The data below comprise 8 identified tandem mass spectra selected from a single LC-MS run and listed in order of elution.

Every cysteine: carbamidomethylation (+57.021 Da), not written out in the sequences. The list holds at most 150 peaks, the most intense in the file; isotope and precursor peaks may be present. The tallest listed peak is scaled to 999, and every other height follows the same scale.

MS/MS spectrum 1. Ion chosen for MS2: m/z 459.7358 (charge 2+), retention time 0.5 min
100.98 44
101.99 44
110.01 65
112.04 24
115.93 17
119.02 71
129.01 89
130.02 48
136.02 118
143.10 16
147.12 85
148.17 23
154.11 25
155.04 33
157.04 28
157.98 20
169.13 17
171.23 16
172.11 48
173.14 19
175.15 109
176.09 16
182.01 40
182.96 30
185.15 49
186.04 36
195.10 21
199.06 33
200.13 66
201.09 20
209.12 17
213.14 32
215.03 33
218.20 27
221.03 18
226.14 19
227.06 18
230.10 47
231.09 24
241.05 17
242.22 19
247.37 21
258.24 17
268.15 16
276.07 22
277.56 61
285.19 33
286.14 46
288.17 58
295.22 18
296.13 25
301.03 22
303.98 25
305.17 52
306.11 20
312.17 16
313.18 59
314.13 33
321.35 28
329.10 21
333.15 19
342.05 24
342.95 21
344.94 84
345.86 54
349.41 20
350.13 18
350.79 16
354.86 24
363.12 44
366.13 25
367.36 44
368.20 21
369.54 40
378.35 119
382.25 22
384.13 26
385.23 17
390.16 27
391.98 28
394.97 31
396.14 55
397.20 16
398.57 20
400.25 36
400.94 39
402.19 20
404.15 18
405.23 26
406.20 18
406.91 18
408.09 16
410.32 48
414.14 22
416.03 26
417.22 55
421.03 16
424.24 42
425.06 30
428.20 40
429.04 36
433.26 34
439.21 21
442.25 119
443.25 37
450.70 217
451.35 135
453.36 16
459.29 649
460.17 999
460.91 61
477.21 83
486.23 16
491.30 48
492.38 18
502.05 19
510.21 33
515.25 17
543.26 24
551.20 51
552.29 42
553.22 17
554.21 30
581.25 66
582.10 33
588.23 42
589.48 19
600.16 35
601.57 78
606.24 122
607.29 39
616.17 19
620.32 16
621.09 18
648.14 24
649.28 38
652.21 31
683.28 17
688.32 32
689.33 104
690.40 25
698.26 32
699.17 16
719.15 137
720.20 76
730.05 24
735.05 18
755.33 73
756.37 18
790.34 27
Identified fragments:
* 172.11 = a2
* 175.15 = y1
* 200.13 = b2
* 276.07 = y2
* 285.19 = a3
* 296.13 = b3-NH3
* 313.18 = b3
* 363.12 = y3
* 424.24 = b4-H2O
* 442.25 = b4
* 443.25 = b4+i
* 450.70 = precursor-H2O^2
* 477.21 = y4
* 606.24 = y5
* 607.29 = y5+i
* 790.34 = y7
Match: QALENSTR
Assignment confidence: almost certain
Modifications: none
Calculated monoisotopic mass: 917.4567 Da
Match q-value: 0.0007
Neutral mass: 917.457 Da

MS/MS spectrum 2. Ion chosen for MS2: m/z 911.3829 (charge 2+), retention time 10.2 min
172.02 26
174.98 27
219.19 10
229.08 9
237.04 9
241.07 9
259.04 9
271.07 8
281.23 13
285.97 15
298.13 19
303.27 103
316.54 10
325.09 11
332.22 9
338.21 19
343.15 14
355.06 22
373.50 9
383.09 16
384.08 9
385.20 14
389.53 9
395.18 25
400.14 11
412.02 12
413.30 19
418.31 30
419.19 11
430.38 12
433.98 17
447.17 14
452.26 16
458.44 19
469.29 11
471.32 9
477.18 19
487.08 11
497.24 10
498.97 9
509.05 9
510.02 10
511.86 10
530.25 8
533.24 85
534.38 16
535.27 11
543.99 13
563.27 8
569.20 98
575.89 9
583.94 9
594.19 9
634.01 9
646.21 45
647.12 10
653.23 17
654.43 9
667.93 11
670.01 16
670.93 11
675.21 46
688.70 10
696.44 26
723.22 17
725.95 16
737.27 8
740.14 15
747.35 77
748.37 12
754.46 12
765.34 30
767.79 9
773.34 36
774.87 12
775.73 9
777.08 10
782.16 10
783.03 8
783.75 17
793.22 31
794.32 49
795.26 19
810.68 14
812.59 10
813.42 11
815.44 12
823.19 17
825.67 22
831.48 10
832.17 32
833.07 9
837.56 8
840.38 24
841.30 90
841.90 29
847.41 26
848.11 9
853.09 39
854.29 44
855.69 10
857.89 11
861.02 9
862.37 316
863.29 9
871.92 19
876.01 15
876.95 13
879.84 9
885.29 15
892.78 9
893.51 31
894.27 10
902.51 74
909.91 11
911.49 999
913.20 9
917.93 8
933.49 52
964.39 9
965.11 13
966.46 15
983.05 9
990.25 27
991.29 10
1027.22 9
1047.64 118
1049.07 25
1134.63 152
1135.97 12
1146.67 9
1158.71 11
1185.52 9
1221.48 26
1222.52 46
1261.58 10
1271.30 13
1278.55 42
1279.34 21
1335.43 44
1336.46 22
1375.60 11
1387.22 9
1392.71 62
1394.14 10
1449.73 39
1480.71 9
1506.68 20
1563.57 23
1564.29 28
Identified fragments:
* 172.02 = b2
* 174.98 = y1
* 241.07 = b3-H2O
* 259.04 = b3
* 298.13 = b4-H2O
* 303.27 = y2
* 413.30 = b6-NH3
* 418.31 = y3
* 419.19 = y3+i
* 469.29 = b7-H2O
* 487.08 = b7
* 533.24 = y4
* 534.38 = y4+i
* 646.21 = y5
* 647.12 = y5+i
* 747.35 = y6
* 748.37 = y6+i
* 773.34 = y18-H2O^2
* 832.17 = b12
* 833.07 = b12+i
* 854.29 = y20^2
* 902.51 = precursor-H2O^2
* 933.49 = y8
* 990.25 = y9
* 991.29 = y9+i
* 1047.64 = y10
* 1134.63 = y11
* 1221.48 = y12
* 1278.55 = y13
* 1335.43 = y14
* 1336.46 = y14+i
* 1375.60 = y15-NH3
* 1392.71 = y15
* 1449.73 = y16
* 1506.68 = y17
Match: NGSGGGGGGSSGGGETLDDQR
Assignment confidence: almost certain
Modifications: none
Calculated monoisotopic mass: 1820.7521 Da
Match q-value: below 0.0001
Neutral mass: 1820.751 Da

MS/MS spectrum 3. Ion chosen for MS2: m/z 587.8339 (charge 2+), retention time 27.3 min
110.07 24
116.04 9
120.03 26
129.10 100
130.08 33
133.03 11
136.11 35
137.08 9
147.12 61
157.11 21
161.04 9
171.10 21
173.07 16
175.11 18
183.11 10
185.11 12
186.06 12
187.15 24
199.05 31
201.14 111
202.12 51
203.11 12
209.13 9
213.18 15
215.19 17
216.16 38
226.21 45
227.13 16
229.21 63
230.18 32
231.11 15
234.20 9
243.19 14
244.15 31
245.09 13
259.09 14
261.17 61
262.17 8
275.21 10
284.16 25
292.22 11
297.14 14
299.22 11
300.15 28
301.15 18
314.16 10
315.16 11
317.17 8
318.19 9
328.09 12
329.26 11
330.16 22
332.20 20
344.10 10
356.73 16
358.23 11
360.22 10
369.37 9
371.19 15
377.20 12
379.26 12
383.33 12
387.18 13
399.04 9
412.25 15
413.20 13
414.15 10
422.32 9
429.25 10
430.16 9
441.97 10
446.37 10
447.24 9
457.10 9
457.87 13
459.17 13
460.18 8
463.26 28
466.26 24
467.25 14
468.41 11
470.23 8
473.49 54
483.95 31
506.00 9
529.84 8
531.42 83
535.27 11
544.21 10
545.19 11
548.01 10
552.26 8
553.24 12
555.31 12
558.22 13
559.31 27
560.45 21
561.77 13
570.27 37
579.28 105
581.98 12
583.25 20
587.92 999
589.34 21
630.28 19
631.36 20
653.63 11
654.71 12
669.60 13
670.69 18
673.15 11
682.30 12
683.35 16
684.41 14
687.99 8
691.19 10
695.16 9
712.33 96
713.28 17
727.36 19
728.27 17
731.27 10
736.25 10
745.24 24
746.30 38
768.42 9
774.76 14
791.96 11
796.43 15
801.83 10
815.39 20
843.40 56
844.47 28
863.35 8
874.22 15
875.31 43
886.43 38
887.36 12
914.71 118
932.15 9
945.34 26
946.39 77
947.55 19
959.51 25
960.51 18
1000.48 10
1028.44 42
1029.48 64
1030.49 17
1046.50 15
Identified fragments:
* 129.10 = a1
* 147.12 = y1
* 261.17 = y2
* 314.16 = y3-H2O
* 332.20 = y3
* 383.33 = b3
* 463.26 = y4
* 470.23 = b4
* 583.25 = b5
* 712.33 = b6
* 713.28 = b6+i
* 843.40 = b7
* 844.47 = b7+i
* 914.71 = b8
* 1028.44 = b9
Match: RLLSLEMANK
Assignment confidence: almost certain
Modifications: none
Calculated monoisotopic mass: 1173.6540 Da
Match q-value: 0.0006
Neutral mass: 1173.653 Da

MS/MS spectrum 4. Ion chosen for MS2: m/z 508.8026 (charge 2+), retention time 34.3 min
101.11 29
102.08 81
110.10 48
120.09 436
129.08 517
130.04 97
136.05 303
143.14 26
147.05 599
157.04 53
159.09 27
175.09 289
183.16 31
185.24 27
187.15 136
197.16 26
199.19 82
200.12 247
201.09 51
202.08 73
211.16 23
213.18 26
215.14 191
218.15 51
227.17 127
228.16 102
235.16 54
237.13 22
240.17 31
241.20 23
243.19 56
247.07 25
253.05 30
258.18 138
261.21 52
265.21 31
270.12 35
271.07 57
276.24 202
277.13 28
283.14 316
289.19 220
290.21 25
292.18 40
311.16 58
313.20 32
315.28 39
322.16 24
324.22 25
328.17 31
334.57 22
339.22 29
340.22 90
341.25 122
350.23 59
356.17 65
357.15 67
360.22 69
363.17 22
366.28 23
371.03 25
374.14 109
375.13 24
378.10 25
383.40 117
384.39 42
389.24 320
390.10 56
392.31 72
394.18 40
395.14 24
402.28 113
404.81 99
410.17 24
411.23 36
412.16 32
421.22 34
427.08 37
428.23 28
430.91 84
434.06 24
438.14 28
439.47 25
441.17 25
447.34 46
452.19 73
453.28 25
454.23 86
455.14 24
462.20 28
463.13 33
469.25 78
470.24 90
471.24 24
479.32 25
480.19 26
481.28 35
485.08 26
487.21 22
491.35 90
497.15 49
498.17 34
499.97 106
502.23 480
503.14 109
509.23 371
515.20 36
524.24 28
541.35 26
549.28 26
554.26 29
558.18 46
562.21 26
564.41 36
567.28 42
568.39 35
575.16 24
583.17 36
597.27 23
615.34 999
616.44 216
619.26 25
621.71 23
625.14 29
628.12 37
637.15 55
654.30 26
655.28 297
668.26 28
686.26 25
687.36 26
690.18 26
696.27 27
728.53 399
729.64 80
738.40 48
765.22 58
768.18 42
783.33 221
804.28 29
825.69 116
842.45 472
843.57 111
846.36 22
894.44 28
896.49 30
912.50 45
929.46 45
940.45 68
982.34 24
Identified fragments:
* 129.08 = y1-H2O
* 147.05 = y1 or a2
* 157.04 = b2-H2O
* 175.09 = b2
* 258.18 = y2-H2O
* 261.21 = a3
* 271.07 = b3-H2O
* 276.24 = y2
* 289.19 = b3
* 389.24 = y3
* 390.10 = y3+i
* 402.28 = b4
* 499.97 = precursor-H2O^2
* 502.23 = y4
* 503.14 = y4+i
* 515.20 = b5
* 615.34 = y5
* 616.44 = y5+i
* 728.53 = y6
* 729.64 = y6+i
* 842.45 = y7
* 843.57 = y7+i
Match: SSNILLLEK
Assignment confidence: almost certain
Modifications: none
Calculated monoisotopic mass: 1015.5914 Da
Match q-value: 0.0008
Neutral mass: 1015.591 Da

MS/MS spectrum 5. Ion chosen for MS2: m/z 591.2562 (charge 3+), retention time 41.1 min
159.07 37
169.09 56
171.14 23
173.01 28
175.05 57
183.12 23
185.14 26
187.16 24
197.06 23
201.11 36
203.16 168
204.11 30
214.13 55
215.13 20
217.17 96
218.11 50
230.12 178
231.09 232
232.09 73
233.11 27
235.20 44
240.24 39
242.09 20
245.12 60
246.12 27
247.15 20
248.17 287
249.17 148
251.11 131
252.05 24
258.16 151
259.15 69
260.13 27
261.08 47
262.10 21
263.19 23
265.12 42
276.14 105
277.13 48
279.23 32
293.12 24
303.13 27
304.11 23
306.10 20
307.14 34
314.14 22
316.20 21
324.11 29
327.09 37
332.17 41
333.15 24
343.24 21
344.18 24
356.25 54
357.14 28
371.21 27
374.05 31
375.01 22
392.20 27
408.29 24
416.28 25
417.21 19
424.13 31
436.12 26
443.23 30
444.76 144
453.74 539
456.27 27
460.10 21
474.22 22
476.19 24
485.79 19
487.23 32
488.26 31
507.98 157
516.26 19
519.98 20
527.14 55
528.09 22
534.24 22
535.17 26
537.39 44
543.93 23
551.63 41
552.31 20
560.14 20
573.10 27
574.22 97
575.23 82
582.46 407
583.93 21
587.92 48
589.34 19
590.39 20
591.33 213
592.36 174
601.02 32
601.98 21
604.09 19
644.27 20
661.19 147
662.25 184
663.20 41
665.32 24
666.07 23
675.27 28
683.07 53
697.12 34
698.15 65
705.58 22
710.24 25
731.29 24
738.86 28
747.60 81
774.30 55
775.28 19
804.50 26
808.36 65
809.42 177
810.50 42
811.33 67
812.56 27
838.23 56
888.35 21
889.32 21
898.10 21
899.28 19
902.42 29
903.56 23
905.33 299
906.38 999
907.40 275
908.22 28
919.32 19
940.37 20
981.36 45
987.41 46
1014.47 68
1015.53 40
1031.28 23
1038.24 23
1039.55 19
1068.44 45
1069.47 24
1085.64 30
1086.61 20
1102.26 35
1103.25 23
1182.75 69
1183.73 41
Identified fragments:
* 159.07 = W immonium
* 175.05 = y1
* 230.12 = y3^2
* 251.11 = a2
* 747.60 = y11^2
* 774.30 = y5
* 775.28 = y5+i
* 902.42 = y6
Match: FMEYVAEQWEM(+15.99)HR
Assignment confidence: highly likely
Modifications: oxidation on M11
Calculated monoisotopic mass: 1770.7494 Da
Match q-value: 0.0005
Neutral mass: 1770.747 Da

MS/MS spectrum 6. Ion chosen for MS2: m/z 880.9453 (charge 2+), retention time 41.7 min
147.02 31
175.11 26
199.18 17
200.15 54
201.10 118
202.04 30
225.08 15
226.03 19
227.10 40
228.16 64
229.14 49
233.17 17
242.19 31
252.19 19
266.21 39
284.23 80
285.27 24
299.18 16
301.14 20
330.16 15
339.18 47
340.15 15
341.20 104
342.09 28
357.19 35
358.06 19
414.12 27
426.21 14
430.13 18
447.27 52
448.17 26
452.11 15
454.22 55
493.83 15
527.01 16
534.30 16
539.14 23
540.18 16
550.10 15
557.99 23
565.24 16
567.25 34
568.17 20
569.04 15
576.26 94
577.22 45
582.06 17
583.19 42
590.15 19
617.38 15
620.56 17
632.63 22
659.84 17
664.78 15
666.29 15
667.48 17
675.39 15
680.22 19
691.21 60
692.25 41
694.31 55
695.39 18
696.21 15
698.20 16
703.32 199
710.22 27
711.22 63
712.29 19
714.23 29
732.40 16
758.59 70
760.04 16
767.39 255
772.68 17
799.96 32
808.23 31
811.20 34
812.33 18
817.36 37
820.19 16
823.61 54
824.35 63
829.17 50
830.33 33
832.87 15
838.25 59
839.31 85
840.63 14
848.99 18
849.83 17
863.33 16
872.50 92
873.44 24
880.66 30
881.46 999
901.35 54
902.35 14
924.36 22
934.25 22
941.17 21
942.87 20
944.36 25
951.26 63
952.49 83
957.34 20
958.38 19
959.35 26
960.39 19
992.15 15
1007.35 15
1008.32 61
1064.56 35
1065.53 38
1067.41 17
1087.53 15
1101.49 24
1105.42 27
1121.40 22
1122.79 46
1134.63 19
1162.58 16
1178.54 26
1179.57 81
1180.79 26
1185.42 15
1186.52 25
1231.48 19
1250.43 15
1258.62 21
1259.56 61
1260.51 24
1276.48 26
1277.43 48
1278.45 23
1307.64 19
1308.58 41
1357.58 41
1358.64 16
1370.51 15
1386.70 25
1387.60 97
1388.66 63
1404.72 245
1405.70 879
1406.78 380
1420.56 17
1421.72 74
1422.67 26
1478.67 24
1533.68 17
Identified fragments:
* 147.02 = y1
* 201.10 = a2
* 266.21 = y2-H2O
* 284.23 = y2
* 339.18 = b3-H2O
* 357.19 = b3
* 447.27 = y3
* 454.22 = b4
* 576.26 = y4
* 577.22 = y4+i
* 583.19 = b5
* 680.22 = b6-NH3
* 691.21 = y5
* 703.32 = y11^2
* 767.39 = y12^2
* 838.25 = y6
* 1064.56 = y8
* 1178.54 = y9
* 1307.64 = y10
* 1386.70 = y11-H2O
* 1387.60 = y11-NH3
* 1388.66 = y11-NH3+i
* 1404.72 = y11
Match: DLKPENLLFDEYHK
Assignment confidence: almost certain
Modifications: none
Calculated monoisotopic mass: 1759.8781 Da
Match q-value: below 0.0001
Neutral mass: 1759.876 Da

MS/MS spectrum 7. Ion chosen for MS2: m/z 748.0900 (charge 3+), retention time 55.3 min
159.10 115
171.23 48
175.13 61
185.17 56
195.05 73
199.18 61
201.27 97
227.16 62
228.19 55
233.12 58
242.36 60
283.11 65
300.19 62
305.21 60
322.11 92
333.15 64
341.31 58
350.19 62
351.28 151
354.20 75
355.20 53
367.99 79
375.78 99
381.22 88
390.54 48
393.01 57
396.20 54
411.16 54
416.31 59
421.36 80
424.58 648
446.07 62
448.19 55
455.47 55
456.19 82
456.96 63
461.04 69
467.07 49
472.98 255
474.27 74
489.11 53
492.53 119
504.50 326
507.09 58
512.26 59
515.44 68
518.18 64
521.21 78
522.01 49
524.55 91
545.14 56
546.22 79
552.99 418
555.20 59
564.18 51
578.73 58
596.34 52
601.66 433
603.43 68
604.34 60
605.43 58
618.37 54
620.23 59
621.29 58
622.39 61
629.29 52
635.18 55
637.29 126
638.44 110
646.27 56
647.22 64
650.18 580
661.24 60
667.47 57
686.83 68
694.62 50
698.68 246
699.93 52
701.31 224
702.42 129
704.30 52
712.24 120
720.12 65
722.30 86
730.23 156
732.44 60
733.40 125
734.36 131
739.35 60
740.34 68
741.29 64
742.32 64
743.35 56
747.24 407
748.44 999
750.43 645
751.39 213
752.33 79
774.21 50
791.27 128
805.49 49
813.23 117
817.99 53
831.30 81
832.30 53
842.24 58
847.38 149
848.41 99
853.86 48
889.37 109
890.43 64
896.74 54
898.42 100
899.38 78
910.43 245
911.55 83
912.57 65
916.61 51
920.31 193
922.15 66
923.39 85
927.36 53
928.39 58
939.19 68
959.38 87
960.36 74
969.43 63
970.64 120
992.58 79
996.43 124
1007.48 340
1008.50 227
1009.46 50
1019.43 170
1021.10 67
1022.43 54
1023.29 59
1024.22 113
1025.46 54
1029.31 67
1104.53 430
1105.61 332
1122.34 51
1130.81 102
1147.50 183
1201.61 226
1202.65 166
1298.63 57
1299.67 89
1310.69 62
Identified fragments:
* 283.11 = b3
* 411.16 = b4
* 504.50 = y11^2
* 552.99 = y12^2
* 601.66 = y13^2
* 618.37 = b12^2
* 637.29 = b6
* 650.18 = y14^2
* 698.68 = y15^2
* 733.40 = b7-NH3
* 750.43 = b7
* 751.39 = b7+i
* 847.38 = b8
* 848.41 = b8+i
* 910.43 = y10
* 911.55 = y10+i
* 916.61 = y19^2
* 1007.48 = y11
* 1008.50 = y11+i
* 1104.53 = y12
* 1105.61 = y12+i
* 1201.61 = y13
* 1202.65 = y13+i
* 1298.63 = y14
Match: GPQQLLLPPPPPPPPAAALDGAK
Assignment confidence: almost certain
Modifications: none
Calculated monoisotopic mass: 2241.2521 Da
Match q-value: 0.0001
Neutral mass: 2241.248 Da

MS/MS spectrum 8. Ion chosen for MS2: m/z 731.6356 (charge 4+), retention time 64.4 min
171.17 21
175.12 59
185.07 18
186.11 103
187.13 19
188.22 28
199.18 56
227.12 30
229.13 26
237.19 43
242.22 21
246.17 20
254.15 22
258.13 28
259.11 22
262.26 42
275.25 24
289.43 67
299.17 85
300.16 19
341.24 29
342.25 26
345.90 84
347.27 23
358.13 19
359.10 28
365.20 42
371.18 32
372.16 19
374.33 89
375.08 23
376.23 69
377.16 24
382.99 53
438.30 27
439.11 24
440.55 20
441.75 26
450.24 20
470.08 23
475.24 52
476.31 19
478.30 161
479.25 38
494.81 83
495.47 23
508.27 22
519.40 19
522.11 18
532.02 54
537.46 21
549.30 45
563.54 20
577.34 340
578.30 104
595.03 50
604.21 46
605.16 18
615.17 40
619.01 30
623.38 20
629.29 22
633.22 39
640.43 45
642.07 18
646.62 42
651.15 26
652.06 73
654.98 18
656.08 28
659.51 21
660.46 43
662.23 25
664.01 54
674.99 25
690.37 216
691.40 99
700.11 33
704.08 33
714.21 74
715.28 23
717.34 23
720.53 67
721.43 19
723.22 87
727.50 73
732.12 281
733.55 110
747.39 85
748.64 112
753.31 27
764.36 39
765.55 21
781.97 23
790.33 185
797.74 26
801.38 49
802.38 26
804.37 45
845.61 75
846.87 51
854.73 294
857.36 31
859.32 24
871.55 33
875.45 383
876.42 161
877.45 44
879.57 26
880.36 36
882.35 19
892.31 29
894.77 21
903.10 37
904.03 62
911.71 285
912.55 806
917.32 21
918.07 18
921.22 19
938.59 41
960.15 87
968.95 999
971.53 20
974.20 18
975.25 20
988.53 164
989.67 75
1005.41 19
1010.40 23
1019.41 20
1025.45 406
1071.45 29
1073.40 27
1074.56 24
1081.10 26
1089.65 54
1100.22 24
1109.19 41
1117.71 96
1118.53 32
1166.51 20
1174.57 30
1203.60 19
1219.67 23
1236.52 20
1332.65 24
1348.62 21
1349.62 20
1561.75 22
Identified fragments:
* 237.19 = b2
* 345.90 = b6^2
* 359.10 = y3-NH3
* 365.20 = b3
* 374.33 = b7^2
* 376.23 = y3
* 377.16 = y3+i
* 475.24 = y4
* 476.31 = y4+i
* 478.30 = b4
* 479.25 = b4+i
* 494.81 = b9^2
* 577.34 = b5
* 578.30 = b5+i
* 604.21 = y5
* 605.16 = y5+i
* 690.37 = b6
* 691.40 = b6+i
* 747.39 = b7
* 790.33 = y13^2
* 804.37 = y7
* 854.73 = y14^2
* 875.45 = b8
* 876.42 = b8+i
* 911.71 = y15^2
* 968.95 = y16^2
* 971.53 = b9-NH3
* 988.53 = b9
* 989.67 = b9+i
* 1025.45 = y17^2
* 1117.71 = y19^2
Match: HVQLVLGQLIDENYLDRLAEEVNDK
Assignment confidence: almost certain
Modifications: none
Calculated monoisotopic mass: 2922.5087 Da
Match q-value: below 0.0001
Neutral mass: 2922.513 Da

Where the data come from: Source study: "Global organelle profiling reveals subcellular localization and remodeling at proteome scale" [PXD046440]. The study covers Homo sapiens and Human coronavirus OC43. The study maps the subcellular location of human proteins by immuno-capture of organelles and subcellular structures from HEK293 cells carrying CRISPR-introduced endogenous tags, followed by mass spectrometry. It also profiles how protein localization changes after infection with coronavirus OC43. A centrifugation-based nuclear/organelle/cytosol fractionation complements the immunoprecipitations. Conditions of this sample: strain: HEK293; material: cells. For digestion, trypsin was used. Which instrument and fragmentation? Orbitrap Fusion Lumos and HCD. MS2 resolution: low (0.5 m/z tolerance).